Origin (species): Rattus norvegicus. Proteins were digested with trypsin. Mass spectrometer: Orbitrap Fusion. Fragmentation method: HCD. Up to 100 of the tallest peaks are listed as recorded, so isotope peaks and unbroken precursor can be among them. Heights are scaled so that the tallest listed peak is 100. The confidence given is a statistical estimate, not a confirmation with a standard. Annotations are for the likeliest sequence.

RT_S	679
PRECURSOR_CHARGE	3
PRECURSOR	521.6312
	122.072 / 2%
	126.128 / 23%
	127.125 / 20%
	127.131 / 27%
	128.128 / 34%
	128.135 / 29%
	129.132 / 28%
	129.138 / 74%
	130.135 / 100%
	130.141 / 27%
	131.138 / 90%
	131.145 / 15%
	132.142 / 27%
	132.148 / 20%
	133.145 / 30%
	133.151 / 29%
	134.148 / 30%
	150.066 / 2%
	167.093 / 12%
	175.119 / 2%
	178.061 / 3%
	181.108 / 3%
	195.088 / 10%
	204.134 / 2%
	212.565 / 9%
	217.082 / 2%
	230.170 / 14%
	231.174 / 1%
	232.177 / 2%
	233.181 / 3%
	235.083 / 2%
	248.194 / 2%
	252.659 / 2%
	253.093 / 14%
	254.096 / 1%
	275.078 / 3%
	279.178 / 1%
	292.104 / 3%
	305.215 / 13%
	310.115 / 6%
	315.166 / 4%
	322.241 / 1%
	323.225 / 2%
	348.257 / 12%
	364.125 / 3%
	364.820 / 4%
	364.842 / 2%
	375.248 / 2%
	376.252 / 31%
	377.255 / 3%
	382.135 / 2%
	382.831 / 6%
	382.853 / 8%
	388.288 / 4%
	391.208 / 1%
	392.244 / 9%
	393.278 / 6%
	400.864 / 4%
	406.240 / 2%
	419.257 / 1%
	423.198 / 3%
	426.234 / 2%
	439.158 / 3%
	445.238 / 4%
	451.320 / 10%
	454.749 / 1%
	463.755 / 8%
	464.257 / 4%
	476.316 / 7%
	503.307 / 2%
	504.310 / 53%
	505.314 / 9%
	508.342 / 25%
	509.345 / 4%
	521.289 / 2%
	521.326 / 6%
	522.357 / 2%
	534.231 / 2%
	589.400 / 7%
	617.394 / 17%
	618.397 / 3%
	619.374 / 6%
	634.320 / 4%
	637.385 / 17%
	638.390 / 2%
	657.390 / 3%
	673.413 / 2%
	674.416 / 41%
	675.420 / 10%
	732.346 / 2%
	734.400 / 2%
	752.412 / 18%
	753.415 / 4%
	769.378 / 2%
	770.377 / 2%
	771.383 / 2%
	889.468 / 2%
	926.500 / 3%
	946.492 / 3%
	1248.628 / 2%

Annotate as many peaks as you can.
451.32 y1, 508.34 y2, 637.39 y3, 752.41 y4, 889.47 y5, 445.24 y5^2, 946.49 y6, 376.25 b1, 504.31 b2, 617.39 b3, 674.42 b4, 406.24 b5^2, 926.50 b6, 463.76 b6^2, 619.37 y3-H2O, 734.40 y4-H2O, 657.39 b4-NH3, 454.75 b6-H2O^2, 348.26 a1, 476.32 a2, 589.40 a3, 167.09 GH-CO internal, 195.09 GH internal, 253.09 HD internal, 310.12 GHD internal, 364.13 HDE-H2O internal, 382.14 HDE internal, 423.20 LGHD internal, 439.16 GHDE internal, 305.22 intact tag, 126.13 reporter, 127.13 reporter, 127.13 reporter, 128.13 reporter, 128.14 reporter, 129.13 reporter, 129.14 reporter, 130.14 reporter, 130.14 reporter, 131.14 reporter, 131.15 reporter, 132.14 reporter, 132.15 reporter, 133.15 reporter, 133.15 reporter, 134.15 reporter, 254.10 HD internal iso1, 377.26 b1 iso1, 464.26 b6^2 iso1, 505.31 b2 iso1, 509.35 y2 iso1, 618.40 b3 iso1, 638.39 y3 iso1, 675.42 b4 iso1, 753.42 y4 iso1

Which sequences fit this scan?
(tmtpro)-AQLGHDEGK(tmtpro) - 99%

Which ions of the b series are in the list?
b1, b2, b3, b4, b5 and b6.

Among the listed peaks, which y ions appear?
y1, y2, y3, y4, y5 and y6.